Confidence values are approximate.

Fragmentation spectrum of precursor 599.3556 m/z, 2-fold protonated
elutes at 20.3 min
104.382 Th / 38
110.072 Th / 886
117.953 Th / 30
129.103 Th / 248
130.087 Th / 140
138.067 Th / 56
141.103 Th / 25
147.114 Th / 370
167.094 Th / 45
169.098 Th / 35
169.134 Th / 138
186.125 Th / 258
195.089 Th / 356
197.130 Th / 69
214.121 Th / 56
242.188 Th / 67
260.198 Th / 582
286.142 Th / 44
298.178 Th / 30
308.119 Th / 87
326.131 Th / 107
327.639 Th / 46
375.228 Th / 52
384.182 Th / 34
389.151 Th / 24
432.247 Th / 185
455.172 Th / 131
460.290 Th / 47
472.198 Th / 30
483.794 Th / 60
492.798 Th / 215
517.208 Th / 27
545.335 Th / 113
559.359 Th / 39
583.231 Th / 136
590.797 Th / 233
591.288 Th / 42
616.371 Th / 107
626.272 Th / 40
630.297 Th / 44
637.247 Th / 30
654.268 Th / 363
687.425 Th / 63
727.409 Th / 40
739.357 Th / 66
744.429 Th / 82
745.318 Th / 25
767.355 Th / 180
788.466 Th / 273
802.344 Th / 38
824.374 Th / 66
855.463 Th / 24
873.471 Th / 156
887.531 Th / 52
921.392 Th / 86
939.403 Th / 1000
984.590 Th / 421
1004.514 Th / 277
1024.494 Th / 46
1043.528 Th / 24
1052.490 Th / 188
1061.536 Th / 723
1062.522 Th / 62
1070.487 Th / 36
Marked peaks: y(4) (460.290) | y(5) (559.359) | y(6) (687.425) | y(7) (788.466) | y(8) (887.531) | y(9) (984.590) | y(9)++ (492.798) | b(2) (214.121) | y(9)-H2O++ (483.794) | a(2) (186.125)
Interpretation: NVPVTQVVVSR
How sure: firm
Also possible: none in contention
Molecular formula: C52H92N16O16 | Calculated mass: 1196.6877 Da | Share of listed intensity explained: 15% | Cleavages seen: 6 of 10 | Observed mass: 1196.697 Da
Another precursor seems to contribute: HGMEQALGDLK (2+, m/z 599.80): y(1) (147.114) | b(2) (195.089) | y(2) (260.198) | b(3) (326.131) | y(3) (375.228) | y(4) (432.247) | b(4) (455.172) | y(5) (545.335) | b(5) (583.231) | y(6) (616.371) | b(6) (654.268) | y(7) (744.429) | b(7) (767.355) | b(8) (824.374) | y(8) (873.471) | b(9) (939.403) | y(9) (1004.514) | b(10) (1052.490) | y(10) (1061.536)

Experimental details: Proteolytic enzyme: trypsin. The mass spectrometer used was Orbitrap Exploris 480, with HCD as the fragmentation method.